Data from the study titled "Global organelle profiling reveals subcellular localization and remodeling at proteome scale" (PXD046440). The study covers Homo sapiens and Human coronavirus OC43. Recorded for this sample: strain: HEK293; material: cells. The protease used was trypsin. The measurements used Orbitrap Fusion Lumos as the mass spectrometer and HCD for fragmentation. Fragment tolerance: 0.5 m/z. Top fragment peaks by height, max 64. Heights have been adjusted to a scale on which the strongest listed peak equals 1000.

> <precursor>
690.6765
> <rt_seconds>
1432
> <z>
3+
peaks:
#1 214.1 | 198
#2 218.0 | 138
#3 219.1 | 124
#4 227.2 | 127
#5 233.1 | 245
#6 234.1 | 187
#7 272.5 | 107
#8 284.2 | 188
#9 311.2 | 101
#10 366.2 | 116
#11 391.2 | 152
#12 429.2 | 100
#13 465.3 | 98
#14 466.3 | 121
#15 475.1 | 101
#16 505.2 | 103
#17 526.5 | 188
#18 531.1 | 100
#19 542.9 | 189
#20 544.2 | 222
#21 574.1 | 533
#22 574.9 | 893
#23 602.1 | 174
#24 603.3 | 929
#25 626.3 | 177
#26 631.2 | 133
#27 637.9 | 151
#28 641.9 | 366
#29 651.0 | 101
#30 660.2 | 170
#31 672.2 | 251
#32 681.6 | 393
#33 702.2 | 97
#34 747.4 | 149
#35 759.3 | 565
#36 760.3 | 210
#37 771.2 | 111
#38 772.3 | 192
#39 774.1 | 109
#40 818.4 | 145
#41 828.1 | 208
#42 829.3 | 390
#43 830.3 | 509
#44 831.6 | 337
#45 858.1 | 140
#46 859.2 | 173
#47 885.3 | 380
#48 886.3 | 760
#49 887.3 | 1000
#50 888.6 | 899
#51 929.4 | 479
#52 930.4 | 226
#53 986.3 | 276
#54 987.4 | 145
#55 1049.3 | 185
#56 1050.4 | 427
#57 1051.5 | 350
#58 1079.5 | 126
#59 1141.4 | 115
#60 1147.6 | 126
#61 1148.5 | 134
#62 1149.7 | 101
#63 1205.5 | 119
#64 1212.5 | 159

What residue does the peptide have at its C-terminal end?
R = arginine.

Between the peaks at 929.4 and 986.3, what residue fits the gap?
The spacing comes out at 56.9. That corresponds to glycine (G), residue mass 57.0.

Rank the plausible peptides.
SAASREDLVGPEVGASPQSGR - 99%

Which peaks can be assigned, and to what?
y5 (544.2), y6 (631.2), y7 (702.2), y8 (759.3), y11 2+ (542.9), y12 (1141.4), b6 (602.1), b8 (830.3), b9 (929.4), b9 2+ (465.3), b10 (986.3), b12 (1212.5), y8 iso1 (760.3), b9 iso1 (930.4)

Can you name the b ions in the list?
b6, b8, b9, b10 and b12.

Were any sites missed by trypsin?
The count is 1, after R5.

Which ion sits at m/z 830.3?
That's b8 at m/z 830.3, in other words the first 8 residues (SAASREDL), charge 1+.